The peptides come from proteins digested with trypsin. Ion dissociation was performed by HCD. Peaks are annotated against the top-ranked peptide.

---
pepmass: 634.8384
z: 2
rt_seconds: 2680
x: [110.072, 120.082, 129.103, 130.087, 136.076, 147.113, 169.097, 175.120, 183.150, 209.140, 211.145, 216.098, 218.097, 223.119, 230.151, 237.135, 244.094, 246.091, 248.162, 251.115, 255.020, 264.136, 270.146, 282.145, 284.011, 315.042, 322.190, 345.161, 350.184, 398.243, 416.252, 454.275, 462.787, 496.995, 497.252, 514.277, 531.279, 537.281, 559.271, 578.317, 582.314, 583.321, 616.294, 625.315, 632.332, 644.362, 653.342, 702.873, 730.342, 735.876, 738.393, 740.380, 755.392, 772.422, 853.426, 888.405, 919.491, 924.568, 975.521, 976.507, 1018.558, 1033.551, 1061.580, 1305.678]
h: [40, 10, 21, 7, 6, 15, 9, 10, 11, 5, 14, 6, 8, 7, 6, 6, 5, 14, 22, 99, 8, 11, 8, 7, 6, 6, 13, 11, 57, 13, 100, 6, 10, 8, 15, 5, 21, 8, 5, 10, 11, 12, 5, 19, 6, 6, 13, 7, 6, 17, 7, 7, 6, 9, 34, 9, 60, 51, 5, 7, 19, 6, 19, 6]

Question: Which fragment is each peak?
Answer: 147.113 [y1] | 248.162 [y2] | 416.252 [y4] | 531.279 [y5] | 644.362 [y6] | 772.422 [y7] | 919.491 [y8] | 1018.558 [y9] | 578.317 [y10++] | 251.115 [b2] | 350.184 [b3] | 497.252 [b4] | 625.315 [b5] | 738.393 [b6] | 853.426 [b7] | 129.103 [y1-H2O] | 130.087 [y1-NH3] | 230.151 [y2-H2O] | 398.243 [y4-H2O] | 755.392 [y7-NH3] | 223.119 [a2] | 322.190 [a3] | 169.097 [internal PA] | 209.140 [internal HV-CO] | 237.135 [internal HV] | 270.146 [internal PAT] | 110.072 [Imm-H] | 120.082 [Imm-F]

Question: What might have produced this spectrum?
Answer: (+42.01)-AHVFQIDPATK (prob. 99%)

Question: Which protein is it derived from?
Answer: Homer protein homolog 3 (HOMER3, Q9NSC5), residues 14 to 24.

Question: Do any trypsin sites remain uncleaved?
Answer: None present.

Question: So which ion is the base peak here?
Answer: m/z 416.252 = y4; the last 4 residues (PATK), charge 1+.